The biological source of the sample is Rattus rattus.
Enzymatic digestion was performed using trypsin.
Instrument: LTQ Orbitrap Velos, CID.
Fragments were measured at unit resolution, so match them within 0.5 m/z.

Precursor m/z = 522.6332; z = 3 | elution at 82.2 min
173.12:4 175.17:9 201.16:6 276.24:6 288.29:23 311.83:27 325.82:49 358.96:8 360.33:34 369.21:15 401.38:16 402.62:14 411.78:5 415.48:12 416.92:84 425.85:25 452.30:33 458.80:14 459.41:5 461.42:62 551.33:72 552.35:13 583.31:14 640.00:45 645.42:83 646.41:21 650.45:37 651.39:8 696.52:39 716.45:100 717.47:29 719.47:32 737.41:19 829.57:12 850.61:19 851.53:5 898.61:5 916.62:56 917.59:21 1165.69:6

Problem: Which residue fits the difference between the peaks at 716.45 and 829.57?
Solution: The gap is 113.12, which matches leucine or isoleucine (L/I), residue mass 113.08.

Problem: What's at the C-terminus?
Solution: It is arginine (R).

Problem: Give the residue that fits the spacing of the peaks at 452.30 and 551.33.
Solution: Gap of 99.03 observed, consistent with residue mass 99.07 for valine (V).

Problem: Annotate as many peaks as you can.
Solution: 175.17 = y1, 201.16 = y3++, 276.24 = b2++, 288.29 = y2, 325.82 = b3++, 358.96 = y6++, 369.21 = b4++, 401.38 = y3, 415.48 = y7++, 416.92 = b5-H2O++, 425.85 = b5++, 452.30 = b1, 458.80 = y8++, 461.42 = b6++, 551.33 = b2, 552.35 = b2 iso1, 583.31 = b8++, 640.00 = b9++, 645.42 = y5, 646.41 = y5 iso1, 650.45 = b3, 651.39 = b3 iso1, 696.52 = b10++, 716.45 = y6, 717.47 = y6 iso1, 719.47 = b4-H2O, 737.41 = b4, 829.57 = y7, 850.61 = b5, 851.53 = b5 iso1, 898.61 = y8-H2O, 916.62 = y8, 917.59 = y8 iso1, 1165.69 = b8

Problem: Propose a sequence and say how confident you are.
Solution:
- (+304.21)-M(+15.99)VVSIAEDLLR, 99%